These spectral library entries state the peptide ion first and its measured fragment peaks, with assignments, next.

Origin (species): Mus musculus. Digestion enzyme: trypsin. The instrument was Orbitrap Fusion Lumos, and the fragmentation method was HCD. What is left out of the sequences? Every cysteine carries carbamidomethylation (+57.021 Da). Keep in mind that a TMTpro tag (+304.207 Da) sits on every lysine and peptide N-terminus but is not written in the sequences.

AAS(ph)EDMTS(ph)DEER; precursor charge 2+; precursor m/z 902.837
<pre>
1453.600 (12)
1452.594 (8)
1447.577 (10)
1409.569 (12)
1407.563 (10)
1403.554 (14)
1233.470 (7)
849.341 (12) y7-H3PO4
831.331 (17)
813.866 (16)
810.265 (10)
805.314 (22)
804.862 (38)
795.855 (25)
792.255 (11)
791.853 (17)
786.848 (8)
782.848 (48)
778.392 (10)
760.381 (20) b5-H3PO4
712.289 (12)
617.254 (8) y5-H3PO4
447.289 (9) b2
433.273 (8)
433.204 (42) y3
415.194 (11) y3-H2O
376.252 (22) b1
348.257 (13) a1
330.060 (7)
312.049 (9)
306.049 (13)
305.214 (17) intact tag
304.162 (28) y2
230.170 (9)
178.370 (16)
175.119 (32) y1
153.041 (8)
152.057 (100)
136.062 (37)
112.051 (30)
</pre>
Est. probability: 0.85
Other candidates: AAS(ph)EDMT(ph)SDEER 0.15